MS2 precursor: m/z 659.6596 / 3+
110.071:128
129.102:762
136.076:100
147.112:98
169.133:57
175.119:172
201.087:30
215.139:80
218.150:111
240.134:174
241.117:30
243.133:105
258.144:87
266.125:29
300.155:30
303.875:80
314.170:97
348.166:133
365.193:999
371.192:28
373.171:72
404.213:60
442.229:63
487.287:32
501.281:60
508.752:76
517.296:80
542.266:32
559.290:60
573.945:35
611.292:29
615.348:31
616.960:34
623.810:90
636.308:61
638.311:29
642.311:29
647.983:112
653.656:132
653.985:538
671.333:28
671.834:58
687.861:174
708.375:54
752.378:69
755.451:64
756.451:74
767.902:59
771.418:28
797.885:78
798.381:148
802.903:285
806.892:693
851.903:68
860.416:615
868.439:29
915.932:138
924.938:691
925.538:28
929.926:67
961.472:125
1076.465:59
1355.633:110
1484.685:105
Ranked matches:
- KEDTEKERPVEVGDW(+3.99)R - 0.90
Modified residues: oxidation to kynurenine on W15 | Share of listed intensity explained: 59% | Protein: Troponin I, slow skeletal muscle (TNNI1, P19237) | Location: 147-162 | Species: Homo sapiens | Order not fixed by the main ion series: P9-E11, V12-D14
Annotation:
y(1)+ 175.119
b(2)-H2O+ 240.134
b(2)-NH3+ 241.117
b(2)+ 258.144
y(2)-NH3+ 348.166
y(2)+ 365.193
b(3)+ 373.171
b(8)++ 508.752
y(9)++ 559.290
y(14)+++ 573.945
y(15)+++ 616.960
y(10)++ 623.810
y(5)+ 636.308
p-H2O+++ 653.656
p-NH3+++ 653.985
b(11)++ 671.333
y(11)++ 687.861
y(12)++ 752.378
b(14)-H2O++ 797.885
b(14)-NH3++ 798.381
y(13)++ 802.903
b(14)++ 806.892
y(14)-NH3++ 851.903
y(15)-H2O++ 915.932
y(15)++ 924.938
y(8)+ 961.472

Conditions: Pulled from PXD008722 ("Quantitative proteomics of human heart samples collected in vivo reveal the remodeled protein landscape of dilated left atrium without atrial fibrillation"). The sample material stems from Homo sapiens. Recorded for this sample: material: right atrium biopsy; clinical group: mitral valve regurgitation; fraction: 2. Protein cleavage by trypsin. Peptides were fragmented with HCD and the spectra were recorded on Q Exactive.